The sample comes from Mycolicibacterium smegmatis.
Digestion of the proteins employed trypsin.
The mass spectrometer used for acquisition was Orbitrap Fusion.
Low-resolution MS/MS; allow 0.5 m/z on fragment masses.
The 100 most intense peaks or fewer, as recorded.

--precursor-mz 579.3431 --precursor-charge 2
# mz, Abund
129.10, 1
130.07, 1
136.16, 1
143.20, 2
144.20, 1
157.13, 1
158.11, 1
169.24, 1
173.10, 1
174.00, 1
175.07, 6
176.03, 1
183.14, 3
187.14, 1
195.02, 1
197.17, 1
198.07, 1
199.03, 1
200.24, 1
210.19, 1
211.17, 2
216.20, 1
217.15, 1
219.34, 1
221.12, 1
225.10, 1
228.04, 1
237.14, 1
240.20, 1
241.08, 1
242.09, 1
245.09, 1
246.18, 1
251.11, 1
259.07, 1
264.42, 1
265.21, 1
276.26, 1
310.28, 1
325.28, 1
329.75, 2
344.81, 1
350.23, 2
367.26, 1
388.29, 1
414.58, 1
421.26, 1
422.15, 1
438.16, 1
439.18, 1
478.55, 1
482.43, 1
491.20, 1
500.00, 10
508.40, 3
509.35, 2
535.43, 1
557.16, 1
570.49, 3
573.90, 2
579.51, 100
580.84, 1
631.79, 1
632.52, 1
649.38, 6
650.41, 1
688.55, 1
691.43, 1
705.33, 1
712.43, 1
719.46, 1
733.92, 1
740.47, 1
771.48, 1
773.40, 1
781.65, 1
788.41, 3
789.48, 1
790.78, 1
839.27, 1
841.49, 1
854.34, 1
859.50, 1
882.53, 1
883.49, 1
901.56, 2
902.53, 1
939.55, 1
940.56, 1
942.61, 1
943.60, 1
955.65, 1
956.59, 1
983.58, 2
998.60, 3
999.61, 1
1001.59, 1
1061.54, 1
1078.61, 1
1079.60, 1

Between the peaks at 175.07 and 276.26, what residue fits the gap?
The two peaks differ by 101.19; this matches threonine (T), residue mass 101.05.

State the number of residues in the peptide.
It has 10 residues.

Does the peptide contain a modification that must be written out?
No modification to report.

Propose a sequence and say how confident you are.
{"AAPIRPLYTR": "secure"}

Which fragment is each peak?
- 136.16: Y immonium
- 143.20: b2
- 157.13: y1-H2O
- 158.11: y1-NH3
- 175.07: y1
- 240.20: b3
- 276.26: y2
- 421.26: y3-H2O
- 422.15: y3-NH3
- 508.40: y8^2
- 509.35: b5
- 570.49: precursor-H2O^2
- 649.38: y5
- 650.41: y5 iso1
- 691.43: a7
- 719.46: b7
- 788.41: y6-NH3
- 789.48: y6-NH3 iso1
- 882.53: b8
- 883.49: b8 iso1
- 901.56: y7-NH3
- 902.53: y7-NH3 iso1
- 983.58: b9
- 998.60: y8-NH3
- 999.61: y8-NH3 iso1

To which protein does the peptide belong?
Uridylate kinase (pyrH, A0QVD9), residues 10 to 19.